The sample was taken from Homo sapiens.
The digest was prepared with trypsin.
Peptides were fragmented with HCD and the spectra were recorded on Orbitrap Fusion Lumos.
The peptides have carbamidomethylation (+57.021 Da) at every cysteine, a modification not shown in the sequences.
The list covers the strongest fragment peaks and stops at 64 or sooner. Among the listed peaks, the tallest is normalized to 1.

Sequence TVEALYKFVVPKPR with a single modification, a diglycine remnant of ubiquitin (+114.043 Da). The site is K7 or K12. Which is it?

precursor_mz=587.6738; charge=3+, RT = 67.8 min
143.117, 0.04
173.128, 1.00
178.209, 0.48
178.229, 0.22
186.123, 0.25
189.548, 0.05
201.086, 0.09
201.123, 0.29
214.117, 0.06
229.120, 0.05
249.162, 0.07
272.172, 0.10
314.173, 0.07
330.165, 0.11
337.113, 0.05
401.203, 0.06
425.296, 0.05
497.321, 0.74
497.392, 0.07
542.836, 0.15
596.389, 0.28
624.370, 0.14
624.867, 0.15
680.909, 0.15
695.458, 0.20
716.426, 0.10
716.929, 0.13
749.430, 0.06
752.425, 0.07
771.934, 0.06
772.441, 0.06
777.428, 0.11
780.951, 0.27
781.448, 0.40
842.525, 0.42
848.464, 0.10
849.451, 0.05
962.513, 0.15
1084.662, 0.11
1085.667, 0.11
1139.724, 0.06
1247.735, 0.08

The peptide is TVEALYK[GG]FVVPKPR; the site is K7. On the basis of y4 at 497.321, y5 at 596.389 and y7 at 842.525, the site that fits is K7, not K12.

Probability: 99%
Assigned peaks: 173.128 [a2] | 201.086 [internal EA] | 201.123 [b2] | 229.120 [internal VE] | 249.162 [y4^2] | 272.172 [y2] | 314.173 [internal EAL] | 330.165 [b3] | 401.203 [b4] | 497.321 [y4] | 542.836 [y8^2] | 596.389 [y5] | 624.370 [y9^2] | 624.867 [y9^2 isotope] | 680.909 [y10^2] | 695.458 [y6] | 716.426 [y11^2] | 716.929 [y11^2 isotope] | 772.441 [y12-NH3^2] | 780.951 [y12^2] | 781.448 [y12^2 isotope] | 842.525 [y7] | 1084.662 [y8] | 1085.667 [y8 isotope] | 1247.735 [y9]